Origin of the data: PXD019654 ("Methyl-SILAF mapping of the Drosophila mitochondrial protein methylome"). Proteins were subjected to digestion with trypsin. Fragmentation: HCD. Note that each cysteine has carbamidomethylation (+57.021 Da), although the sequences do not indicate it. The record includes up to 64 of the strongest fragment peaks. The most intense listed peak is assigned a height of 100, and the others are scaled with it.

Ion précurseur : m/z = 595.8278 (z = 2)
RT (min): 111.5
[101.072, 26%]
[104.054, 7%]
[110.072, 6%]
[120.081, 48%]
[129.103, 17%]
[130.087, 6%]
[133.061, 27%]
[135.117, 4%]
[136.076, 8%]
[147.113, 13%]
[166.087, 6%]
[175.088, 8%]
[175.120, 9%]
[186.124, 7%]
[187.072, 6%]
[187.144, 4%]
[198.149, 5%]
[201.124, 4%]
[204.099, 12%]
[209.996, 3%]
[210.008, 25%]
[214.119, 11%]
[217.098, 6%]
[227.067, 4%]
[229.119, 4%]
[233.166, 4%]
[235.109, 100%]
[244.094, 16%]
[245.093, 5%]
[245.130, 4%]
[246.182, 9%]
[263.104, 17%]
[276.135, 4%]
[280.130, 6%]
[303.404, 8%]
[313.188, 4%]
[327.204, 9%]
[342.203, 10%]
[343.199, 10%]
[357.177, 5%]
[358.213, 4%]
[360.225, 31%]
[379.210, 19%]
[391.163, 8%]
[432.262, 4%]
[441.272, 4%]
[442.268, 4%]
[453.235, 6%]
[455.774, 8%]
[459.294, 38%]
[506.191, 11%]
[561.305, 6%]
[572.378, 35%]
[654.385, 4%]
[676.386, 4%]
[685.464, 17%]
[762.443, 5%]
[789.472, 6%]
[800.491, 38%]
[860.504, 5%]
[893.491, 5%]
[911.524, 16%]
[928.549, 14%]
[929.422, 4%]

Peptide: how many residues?
Residue count: 10.

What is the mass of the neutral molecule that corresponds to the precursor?
The value is 1189.641 Da, the product of (m/z − 1.00728) and 2.

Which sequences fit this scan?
{"DFQDIIVNVK": 0.99}

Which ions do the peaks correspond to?
101.072 -> Q immonium | 120.081 -> F immonium | 129.103 -> y1-18 | 130.087 -> y1-17 | 147.113 -> y1 | 186.124 -> internal-VN-28 | 201.124 -> internal-DI-28 | 214.119 -> internal-VN | 229.119 -> internal-DI | 235.109 -> a2 | 244.094 -> internal-QD | 245.093 -> b2-18 | 246.182 -> y2 | 263.104 -> b2 | 276.135 -> internal-FQ | 313.188 -> internal-VNV | 327.204 -> internal-IVN | 342.203 -> internal-DII | 343.199 -> y3-17 | 357.177 -> internal-QDI | 360.225 -> y3 | 391.163 -> b3 | 441.272 -> internal-DIIV | 442.268 -> y4-17 | 455.774 -> y8-18^2 | 459.294 -> y4 | 506.191 -> b4 | 572.378 -> y5 | 685.464 -> y6 | 800.491 -> y7 | 911.524 -> y8-17 | 928.549 -> y8

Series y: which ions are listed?
y1, y2, y3, y4, y5, y6, y7 and y8.

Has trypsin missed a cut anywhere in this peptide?
None present.

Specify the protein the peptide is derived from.
Electrogenic aspartate/glutamate antiporter Aralar, mitochondrial (Aralar, Q9VA73), residues 200 to 209; the same sequence is also encoded elsewhere (other genes: 1).

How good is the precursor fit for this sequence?
A theoretical m/z of 595.8244 puts the error at +5.7 ppm.